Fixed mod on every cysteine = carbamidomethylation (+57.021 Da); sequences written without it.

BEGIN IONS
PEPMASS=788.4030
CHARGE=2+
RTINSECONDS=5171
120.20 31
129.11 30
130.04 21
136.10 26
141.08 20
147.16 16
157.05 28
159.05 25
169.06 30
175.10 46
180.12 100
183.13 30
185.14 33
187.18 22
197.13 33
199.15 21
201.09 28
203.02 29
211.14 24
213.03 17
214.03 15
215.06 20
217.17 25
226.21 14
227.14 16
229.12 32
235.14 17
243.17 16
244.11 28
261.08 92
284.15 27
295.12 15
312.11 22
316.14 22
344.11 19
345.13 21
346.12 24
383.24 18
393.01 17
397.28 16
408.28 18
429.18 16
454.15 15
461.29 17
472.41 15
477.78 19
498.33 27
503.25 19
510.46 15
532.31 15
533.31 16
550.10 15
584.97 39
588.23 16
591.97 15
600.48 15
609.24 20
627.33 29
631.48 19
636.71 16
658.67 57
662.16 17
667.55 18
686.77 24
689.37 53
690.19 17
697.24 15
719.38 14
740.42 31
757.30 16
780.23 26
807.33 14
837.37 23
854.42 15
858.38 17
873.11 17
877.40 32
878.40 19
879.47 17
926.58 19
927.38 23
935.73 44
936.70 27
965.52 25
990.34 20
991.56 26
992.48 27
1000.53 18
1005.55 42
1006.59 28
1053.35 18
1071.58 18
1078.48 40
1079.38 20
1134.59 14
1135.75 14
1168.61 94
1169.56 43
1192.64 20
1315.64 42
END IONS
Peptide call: IM[Oxidation]FPAFLLEAHRD
Confidence in the match: 0.99
Theoretical neutral mass: 1574.7915 Da; Share of listed intensity explained: 25%; Cleavages seen: 7 of 12; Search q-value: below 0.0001; Residues the ladder does not order: I1-M2, F6-L7, A10-D13
Matched peaks: 120.20 Imm-F, 243.17 b2-H2O, 261.08 b2, 408.28 b3, 498.33 y4, 584.97 y10²⁺, 609.24 y5-H2O, 627.33 y5, 658.67 y11²⁺, 740.42 y6, 1000.53 y8, 1071.58 y9, 1078.48 b9, 1079.38 b9 iso1, 1168.61 y10, 1169.56 y10 iso1, 1315.64 y11

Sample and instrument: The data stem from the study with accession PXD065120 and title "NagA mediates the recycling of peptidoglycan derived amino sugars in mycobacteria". Organism(s): Mycolicibacterium smegmatis. Recorded for this sample: material: whole cells; medium: Middlebrook 7H9; time: mid-exponential phase (OD600 0.8); genotype: nagA deletion mutant. Proteins were proteolysed with trypsin. Note that the instrument was Orbitrap Fusion. Low-resolution MS/MS; allow 0.5 m/z on fragment masses.